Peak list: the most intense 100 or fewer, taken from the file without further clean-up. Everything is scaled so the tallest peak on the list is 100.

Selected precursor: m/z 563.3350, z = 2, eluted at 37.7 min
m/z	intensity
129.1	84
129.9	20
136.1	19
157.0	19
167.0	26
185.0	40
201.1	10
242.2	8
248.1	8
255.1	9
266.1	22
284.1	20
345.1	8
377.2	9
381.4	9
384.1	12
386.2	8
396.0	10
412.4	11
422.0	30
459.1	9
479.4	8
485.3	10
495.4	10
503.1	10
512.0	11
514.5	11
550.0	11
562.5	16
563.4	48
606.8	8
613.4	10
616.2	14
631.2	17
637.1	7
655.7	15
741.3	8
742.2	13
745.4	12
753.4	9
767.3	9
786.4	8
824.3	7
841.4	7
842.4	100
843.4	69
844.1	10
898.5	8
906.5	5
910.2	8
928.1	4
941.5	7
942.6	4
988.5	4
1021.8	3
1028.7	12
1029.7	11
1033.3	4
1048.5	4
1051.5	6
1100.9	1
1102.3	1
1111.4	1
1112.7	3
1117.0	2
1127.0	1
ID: IAVKLSTEHK
Probability: 98%
Modifications: none; Elemental formula: C50H88N14O15; Calculated monoisotopic mass: 1124.6554 Da; Mass error: +0.1 ppm; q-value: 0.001; Order taken from the database: I1-A2, L5-K10
Fragment assignments: [(842.4, "y7"), (129.1, "y1-H2O"), (843.4, "y7 isotope"), (185.0, "b2"), (422.0, "y7++ or b8++"), (167.0, "b2-H2O"), (266.1, "b3-H2O or y2-H2O"), (284.1, "y2 or b3"), (157.0, "a2"), (384.1, "a4"), (412.4, "b4"), (396.0, "y3-NH3"), (941.5, "y8"), (942.6, "y8 isotope")]

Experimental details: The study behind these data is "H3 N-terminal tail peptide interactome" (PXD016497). The biological source of the sample is Xenopus laevis. Cleaved with trypsin. Peptides were fragmented with HCD and the spectra were recorded on Orbitrap Fusion. Fragment masses are of low resolution, good to about 0.5 m/z.